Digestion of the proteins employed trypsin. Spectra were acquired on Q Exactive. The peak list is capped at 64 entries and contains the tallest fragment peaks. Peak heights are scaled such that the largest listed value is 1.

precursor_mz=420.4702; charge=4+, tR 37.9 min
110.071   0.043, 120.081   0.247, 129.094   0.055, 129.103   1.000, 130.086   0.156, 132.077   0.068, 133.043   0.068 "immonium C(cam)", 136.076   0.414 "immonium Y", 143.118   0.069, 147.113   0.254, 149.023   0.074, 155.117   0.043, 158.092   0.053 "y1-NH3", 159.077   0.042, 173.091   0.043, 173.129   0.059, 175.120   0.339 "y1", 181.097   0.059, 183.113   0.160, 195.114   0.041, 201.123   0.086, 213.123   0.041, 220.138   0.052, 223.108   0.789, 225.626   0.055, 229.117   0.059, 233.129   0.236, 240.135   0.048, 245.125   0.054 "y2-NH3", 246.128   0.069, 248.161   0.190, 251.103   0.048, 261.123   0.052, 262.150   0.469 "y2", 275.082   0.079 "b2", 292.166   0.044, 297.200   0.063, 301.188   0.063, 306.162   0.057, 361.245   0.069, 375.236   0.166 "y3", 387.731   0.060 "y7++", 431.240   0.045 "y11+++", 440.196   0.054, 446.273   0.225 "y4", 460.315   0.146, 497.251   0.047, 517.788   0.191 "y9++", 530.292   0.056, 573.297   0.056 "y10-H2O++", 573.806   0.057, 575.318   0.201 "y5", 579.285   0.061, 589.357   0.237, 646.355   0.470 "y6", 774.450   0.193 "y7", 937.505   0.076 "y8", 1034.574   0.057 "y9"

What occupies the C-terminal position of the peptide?
R (arginine).

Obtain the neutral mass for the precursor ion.
Neutral mass: 1677.852 Da; formula: (m/z − 1.00728) × 4.

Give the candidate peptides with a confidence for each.
NC[Carbamidomethyl]LKEPYKAEALSR
ID confidence: 0.99

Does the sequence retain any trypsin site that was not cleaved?
Missed cleavages: 2; C-terminal to K4 and K8.

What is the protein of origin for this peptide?
Vacuolar cation/proton exchanger (A0A3Q7J9Z7), residues 30 to 43.